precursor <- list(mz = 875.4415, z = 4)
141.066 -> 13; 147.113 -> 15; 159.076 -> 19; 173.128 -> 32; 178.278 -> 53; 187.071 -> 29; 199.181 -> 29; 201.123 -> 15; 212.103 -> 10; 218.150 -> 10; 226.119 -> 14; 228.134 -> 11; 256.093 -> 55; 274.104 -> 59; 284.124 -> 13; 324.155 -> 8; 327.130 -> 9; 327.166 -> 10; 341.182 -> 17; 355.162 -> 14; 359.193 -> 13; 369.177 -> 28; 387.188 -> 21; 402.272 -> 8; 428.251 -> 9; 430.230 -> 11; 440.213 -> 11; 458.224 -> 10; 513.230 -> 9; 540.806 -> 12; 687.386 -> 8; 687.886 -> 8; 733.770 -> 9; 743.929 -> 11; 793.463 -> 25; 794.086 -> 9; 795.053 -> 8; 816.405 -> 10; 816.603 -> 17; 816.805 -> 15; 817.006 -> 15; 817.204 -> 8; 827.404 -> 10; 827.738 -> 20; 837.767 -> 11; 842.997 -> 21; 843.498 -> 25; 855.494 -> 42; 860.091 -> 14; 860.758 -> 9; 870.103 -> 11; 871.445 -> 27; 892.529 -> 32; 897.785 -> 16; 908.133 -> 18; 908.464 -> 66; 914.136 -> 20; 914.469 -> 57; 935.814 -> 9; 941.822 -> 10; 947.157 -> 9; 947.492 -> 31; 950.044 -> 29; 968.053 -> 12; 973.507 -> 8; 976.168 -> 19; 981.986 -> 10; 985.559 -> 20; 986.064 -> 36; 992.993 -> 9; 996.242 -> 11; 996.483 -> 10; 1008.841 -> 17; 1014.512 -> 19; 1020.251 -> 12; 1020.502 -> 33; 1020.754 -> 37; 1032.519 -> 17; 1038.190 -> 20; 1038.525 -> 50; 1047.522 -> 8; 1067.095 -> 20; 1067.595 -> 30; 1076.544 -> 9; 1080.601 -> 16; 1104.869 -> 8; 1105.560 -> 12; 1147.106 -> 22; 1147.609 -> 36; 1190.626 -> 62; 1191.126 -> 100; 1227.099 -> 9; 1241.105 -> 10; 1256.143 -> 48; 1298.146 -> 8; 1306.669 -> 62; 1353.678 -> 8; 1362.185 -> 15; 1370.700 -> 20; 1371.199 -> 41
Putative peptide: GESLADSVQTMSC(+57.02)YADVVVLRHPQPGAVELAAK
How sure: confident
Elemental formula: C150H244N42O50S2; Monoisotopic mass: 3497.7283 Da; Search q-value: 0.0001; Source protein: Multifunctional protein CAD (CAD, P27708); Protein positions: 2004-2036; Taxon: Homo sapiens; Residues whose order the peaks leave open: G1-E2, R21-H22, P23-Q24, P25-E29, L30-A31
Peak annotations: 147.113 y(1) | 159.076 a(2) | 187.071 b(2) | 201.123 y(2)-NH3 | 218.150 y(2) | 226.119 internal PQ | 228.134 internal VQ | 256.093 b(3)-H2O | 274.104 b(3) | 359.193 a(4) | 369.177 b(4)-H2O | 387.188 b(4) | 402.272 y(4) | 428.251 y(9)^2 | 430.230 a(5) | 440.213 b(5)-H2O | 458.224 b(5) | 540.806 y(11)^2 | 687.386 y(13)^2 | 687.886 y(13)^2 isotope | 743.929 y(14)^2 | 793.463 y(15)^2 | 794.086 y(22)^3 | 837.767 y(23)^3 | 842.997 y(16)^2 | 843.498 y(16)^2 isotope | 855.494 y(9) | 871.445 y(24)^3 | 892.529 y(17)^2 | 914.136 y(25)^3 | 914.469 y(25)^3 isotope | 947.157 y(26)^3 | 950.044 y(18)^2 | 976.168 y(27)^3 | 985.559 y(19)^2 | 986.064 y(19)^2 isotope | 1014.512 y(28)^3 | 1038.190 y(29)^3 | 1038.525 y(29)^3 isotope | 1067.095 y(20)^2 | 1067.595 y(20)^2 isotope | 1080.601 y(11) | 1147.106 y(21)^2 | 1147.609 y(21)^2 isotope | 1190.626 y(22)^2 | 1191.126 y(22)^2 isotope | 1256.143 y(23)^2 | 1298.146 y(24)-NH3^2 | 1306.669 y(24)^2 | 1362.185 y(25)-NH3^2 | 1370.700 y(25)^2 | 1371.199 y(25)^2 isotope

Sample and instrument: The study's record names Homo sapiens and Mus musculus. Conditions of this sample: genotype: JMJD5 wild type. Proteins were proteolysed with trypsin. Note that the data were acquired on Orbitrap Fusion Lumos with HCD fragmentation.